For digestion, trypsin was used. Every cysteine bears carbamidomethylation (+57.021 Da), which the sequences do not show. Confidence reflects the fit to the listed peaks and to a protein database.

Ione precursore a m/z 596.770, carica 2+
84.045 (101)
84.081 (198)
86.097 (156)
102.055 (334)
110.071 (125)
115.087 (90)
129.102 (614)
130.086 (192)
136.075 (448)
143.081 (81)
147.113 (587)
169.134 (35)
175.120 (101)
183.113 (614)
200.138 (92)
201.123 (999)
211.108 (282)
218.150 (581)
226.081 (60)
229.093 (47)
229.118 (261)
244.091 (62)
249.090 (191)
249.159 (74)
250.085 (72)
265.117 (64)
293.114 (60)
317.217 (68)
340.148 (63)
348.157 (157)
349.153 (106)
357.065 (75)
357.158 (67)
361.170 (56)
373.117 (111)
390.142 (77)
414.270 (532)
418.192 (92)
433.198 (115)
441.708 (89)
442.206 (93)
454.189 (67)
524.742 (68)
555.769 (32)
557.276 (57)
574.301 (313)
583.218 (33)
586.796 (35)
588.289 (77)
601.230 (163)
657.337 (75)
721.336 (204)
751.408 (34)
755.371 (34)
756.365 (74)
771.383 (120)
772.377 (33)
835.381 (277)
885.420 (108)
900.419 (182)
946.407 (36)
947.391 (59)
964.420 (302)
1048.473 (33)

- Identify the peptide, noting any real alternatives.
  EVENM[Oxidation]CPVAK (confident)

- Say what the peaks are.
  84.045 imm. E-H2O; 84.081 imm. K-NH3; 102.055 a1; 129.102 y1-H2O; 130.086 y1-NH3; 147.113 y1; 200.138 y2-H2O; 201.123 a2; 211.108 b2-H2O; 218.150 y2; 226.081 internal EN-H2O; 229.118 b2; 244.091 internal EN; 317.217 y3; 340.148 b3-H2O; 357.158 internal CPV; 361.170 y6^2; 414.270 y4; 418.192 y7^2; 454.189 b4-H2O; 557.276 y5-NH3; 574.301 y5; 601.230 b5-H2O; 657.337 y6-CH4SO; 721.336 y6; 771.383 y7-CH4SO; 835.381 y7; 900.419 y8-CH4SO; 946.407 y8-H2O; 947.391 y8-NH3; 964.420 y8

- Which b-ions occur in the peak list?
  b2.

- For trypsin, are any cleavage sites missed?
  No site was missed.